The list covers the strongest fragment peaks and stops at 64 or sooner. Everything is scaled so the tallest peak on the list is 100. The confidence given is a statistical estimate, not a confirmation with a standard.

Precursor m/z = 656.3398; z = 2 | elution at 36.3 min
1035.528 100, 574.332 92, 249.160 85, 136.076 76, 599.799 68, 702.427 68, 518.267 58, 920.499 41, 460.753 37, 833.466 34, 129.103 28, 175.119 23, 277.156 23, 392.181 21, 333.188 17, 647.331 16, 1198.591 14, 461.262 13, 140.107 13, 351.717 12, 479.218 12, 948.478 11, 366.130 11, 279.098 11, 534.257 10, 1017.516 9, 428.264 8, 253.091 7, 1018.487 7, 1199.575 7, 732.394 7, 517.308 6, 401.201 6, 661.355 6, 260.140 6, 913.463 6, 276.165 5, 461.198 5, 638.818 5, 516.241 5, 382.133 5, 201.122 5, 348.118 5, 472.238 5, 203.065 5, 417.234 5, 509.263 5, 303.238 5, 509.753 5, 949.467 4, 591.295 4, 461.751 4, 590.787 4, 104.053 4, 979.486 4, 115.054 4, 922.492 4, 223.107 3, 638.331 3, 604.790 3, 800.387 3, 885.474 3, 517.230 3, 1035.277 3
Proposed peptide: LYDSMKGK[Propionyl]GTR [0.90]
Chemical formula: C56H94N16O18S | Cleavages seen: 10 of 10 | Order not fixed by the main ion series: none
Peak identities: y1 at 175.119 | y2 at 276.165 | y3 at 333.188 | y4 at 517.308 | y5 at 574.332 | y6 at 702.427 | y6(2+) at 351.717 | y7 at 833.466 | y7(2+) at 417.234 | y8 at 920.499 | y8(2+) at 460.753 | y9 at 1035.528 | y9(2+) at 518.267 | y10 at 1198.591 | y10(2+) at 599.799 | b2 at 277.156 | b3 at 392.181 | b4 at 479.218 | b8 at 979.486 | y9-H2O at 1017.516 | y9-H2O(2+) at 509.263 | y10-H2O(2+) at 590.787 | b9-H2O(2+) at 509.753 | a2 at 249.160 | parent-H2O(2+) at 647.331 | int(DS) at 203.065 | int(YD) at 279.098 | int(YDS-H2O) at 348.118 | int(YDS) at 366.130 | immonium M at 104.053 | immonium Y at 136.076

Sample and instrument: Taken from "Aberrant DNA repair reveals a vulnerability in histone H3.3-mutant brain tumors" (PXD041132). Sample origin: Homo sapiens. Enzyme used for proteolysis: trypsin. The fragmentation method was HCD, and the measurements were made on Q Exactive HF.